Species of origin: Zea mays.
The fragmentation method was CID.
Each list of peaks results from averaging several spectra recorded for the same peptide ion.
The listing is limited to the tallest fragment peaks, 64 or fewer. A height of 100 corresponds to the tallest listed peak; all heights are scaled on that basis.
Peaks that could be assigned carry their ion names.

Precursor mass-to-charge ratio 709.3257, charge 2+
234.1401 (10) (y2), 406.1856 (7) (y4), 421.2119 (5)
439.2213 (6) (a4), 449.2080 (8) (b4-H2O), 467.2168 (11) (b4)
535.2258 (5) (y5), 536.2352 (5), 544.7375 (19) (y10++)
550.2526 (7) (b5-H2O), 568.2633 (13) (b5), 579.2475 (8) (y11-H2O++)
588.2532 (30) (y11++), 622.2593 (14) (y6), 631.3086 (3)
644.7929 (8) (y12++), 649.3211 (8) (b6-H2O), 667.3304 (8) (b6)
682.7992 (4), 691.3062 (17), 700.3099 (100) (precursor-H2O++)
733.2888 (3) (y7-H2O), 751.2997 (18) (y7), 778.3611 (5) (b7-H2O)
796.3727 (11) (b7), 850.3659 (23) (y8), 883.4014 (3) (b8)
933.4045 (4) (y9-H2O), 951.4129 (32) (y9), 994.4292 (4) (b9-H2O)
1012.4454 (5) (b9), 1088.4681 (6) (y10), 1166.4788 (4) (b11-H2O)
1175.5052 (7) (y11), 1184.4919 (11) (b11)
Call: ELSHTVESEGDSK
Reliability: 0.99
Alternatives: n/a
Explained intensity: 92%; Bond coverage: 10 of 12